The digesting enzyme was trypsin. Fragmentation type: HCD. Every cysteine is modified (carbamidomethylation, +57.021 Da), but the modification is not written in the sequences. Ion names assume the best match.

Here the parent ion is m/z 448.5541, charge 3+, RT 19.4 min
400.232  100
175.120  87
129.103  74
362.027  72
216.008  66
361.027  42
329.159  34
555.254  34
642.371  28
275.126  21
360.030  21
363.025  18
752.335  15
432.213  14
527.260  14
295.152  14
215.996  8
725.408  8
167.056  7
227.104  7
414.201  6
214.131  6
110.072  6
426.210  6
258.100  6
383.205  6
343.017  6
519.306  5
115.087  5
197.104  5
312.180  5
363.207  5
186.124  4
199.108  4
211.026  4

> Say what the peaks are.
y1 +R 175.120; y3 +PQ 400.232; y6 +GGK 642.371; b2 +GR 214.131; b3 +D 329.159; b4 +P 426.210; b5 +E 555.254; y3-NH3 383.205; y7-CH4SO 725.408; b2-NH3 197.104; b8-CH4SO 752.335; a5 527.260; GK internal 186.124; PE-CO internal 199.108; PE internal 227.104

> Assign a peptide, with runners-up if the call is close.
GRDPEM(+15.99)GGKPQR
Posterior probability: 99%